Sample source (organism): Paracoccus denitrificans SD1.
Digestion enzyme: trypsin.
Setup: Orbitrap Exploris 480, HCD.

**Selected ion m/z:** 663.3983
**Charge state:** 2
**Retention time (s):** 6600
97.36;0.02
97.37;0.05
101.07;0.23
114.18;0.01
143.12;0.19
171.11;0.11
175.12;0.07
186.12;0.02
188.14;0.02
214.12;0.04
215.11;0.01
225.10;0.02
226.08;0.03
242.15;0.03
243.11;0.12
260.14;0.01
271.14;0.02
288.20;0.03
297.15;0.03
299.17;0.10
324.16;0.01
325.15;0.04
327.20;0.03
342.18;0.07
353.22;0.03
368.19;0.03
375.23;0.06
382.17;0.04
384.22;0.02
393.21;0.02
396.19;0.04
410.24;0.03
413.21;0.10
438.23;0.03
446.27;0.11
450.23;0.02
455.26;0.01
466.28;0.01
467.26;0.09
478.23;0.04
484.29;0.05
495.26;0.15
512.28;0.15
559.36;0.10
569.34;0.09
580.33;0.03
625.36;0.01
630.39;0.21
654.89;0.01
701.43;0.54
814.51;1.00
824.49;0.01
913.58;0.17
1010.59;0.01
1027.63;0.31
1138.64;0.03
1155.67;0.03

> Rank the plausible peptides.
1. GLQNVIAALASLR: high, 99%

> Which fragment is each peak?
814.51 = y8, 701.43 = y7, 1027.63 = y10, 101.07 = imm. Q, 630.39 = y6, 143.12 = a2, 913.58 = y9, 495.26 = b5-NH3, 512.28 = b5, 243.11 = internal QN, 446.27 = y4, 171.11 = b2, 559.36 = y5, 299.17 = b3, 413.21 = b4, 569.34 = y11-H2O²⁺, 175.12 = y1, 342.18 = internal QNV, 375.23 = y3, 484.29 = a5, 396.19 = b4-NH3, 214.12 = internal NV, 288.20 = y2, 327.20 = internal NVI, 242.15 = internal LQ, 1155.67 = y11, 186.12 = internal NV-CO, 625.36 = b6, 654.89 = precursor-NH3²⁺, 215.11 = internal QN-CO, 455.26 = internal LQNV, 1010.59 = y10-NH3

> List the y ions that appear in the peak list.
y1, y2, y3, y4, y5, y6, y7, y8, y9, y10 and y11.